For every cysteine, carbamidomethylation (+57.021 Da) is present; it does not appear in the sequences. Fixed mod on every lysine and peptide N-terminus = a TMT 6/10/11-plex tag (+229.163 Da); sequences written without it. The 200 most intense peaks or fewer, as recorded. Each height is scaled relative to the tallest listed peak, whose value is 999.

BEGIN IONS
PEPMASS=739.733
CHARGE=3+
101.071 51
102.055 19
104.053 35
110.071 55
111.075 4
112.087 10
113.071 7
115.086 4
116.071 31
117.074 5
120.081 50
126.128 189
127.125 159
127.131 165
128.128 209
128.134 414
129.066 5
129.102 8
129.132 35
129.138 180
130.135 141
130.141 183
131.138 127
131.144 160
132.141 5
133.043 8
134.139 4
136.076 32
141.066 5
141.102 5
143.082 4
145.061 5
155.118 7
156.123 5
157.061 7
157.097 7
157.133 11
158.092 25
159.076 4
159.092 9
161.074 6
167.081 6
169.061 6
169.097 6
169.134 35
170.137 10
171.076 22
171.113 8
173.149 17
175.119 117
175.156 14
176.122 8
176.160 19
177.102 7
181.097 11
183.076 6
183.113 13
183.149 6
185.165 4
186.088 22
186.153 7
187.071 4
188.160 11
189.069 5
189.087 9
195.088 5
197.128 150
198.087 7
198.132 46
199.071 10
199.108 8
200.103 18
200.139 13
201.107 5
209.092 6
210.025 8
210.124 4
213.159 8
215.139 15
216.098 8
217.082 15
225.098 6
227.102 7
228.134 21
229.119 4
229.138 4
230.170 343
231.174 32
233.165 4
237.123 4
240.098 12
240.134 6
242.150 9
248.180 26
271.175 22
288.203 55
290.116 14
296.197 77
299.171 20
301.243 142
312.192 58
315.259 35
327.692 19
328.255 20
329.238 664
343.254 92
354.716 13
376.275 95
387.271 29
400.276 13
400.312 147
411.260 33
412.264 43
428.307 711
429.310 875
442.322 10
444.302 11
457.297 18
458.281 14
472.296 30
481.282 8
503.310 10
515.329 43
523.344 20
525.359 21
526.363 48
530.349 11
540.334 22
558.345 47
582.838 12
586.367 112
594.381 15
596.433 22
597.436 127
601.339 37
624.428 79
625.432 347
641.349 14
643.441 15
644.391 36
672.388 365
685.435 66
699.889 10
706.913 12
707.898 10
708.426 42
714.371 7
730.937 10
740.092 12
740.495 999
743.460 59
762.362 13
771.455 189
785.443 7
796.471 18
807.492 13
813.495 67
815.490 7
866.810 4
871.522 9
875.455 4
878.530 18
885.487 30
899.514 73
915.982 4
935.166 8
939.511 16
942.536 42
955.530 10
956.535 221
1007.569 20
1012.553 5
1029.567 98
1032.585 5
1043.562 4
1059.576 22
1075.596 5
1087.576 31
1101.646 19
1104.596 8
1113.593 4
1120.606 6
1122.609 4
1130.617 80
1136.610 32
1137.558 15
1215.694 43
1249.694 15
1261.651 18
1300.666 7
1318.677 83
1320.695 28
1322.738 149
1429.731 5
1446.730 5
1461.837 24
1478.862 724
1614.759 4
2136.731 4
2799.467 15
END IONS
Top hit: IGGTNVQGMTSEQVAQVLR - very high
Mods: only the fixed ones; Chemical formula: C90[13C]4H162N27[15N]O31S; Calculated mass: 2216.1786 Da; Share of listed intensity explained: 40%; Bond coverage: 18 of 18; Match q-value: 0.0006; Protein's organism: Homo sapiens; Observed mass: 2216.177 Da; Residues the ladder does not order: none
Fragment annotation:
* 175.119 = y1+
* 288.203 = y2+
* 387.271 = y3+
* 515.329 = y4+
* 586.367 = y5+
* 685.435 = y6+
* 813.495 = y7+
* 942.536 = y8+
* 1029.567 = y9+
* 1130.617 = y10+
* 1261.651 = y11+
* 1318.677 = y12+
* 1446.730 = y13+
* 343.254 = b1+
* 400.276 = b2+
* 457.297 = b3+
* 558.345 = b4+
* 672.388 = b5+
* 771.455 = b6+
* 899.514 = b7+
* 956.535 = b8+
* 1087.576 = b9+
* 158.092 = y1-NH3+
* 271.175 = y2-NH3+
* 796.471 = y7-NH3+
* 1113.593 = y10-NH3+
* 1300.666 = y12-H2O+
* 540.334 = b4-H2O+
* 939.511 = b8-NH3+
* 315.259 = a1+
* 530.349 = a4+
* 644.391 = a5+
* 743.460 = a6+
* 871.522 = a7+
* 1059.576 = a9+
* 198.087 = int. GGT-H2O
* 216.098 = int. GGT
* 290.116 = int. GMT
* 299.171 = int. QVA
* 101.071 = immonium Q
* 102.055 = immonium E
* 104.053 = immonium M
* 112.087 = immonium R-NH3
* 230.170 = cleaved tag
* 126.128 = reporter ion
* 127.125 = reporter ion
* 127.131 = reporter ion
* 128.128 = reporter ion
* 128.134 = reporter ion
* 129.132 = reporter ion
* 129.138 = reporter ion
* 130.135 = reporter ion
* 130.141 = reporter ion
* 131.138 = reporter ion
* 131.144 = reporter ion
* 132.141 = reporter ion 13C
* 176.122 = y1+ 13C
* 231.174 = cleaved tag 13C

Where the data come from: The sample is from Homo sapiens. Experimental condition: material: esophageal biopsy; multiplexed: Barrett's esophagus, paired adjacent normal and non-Barrett's control biopsies. The peptides result from digestion with trypsin. The data come from Q Exactive HF-X. The software merged each recognised isotope cluster into one peak at charge 1.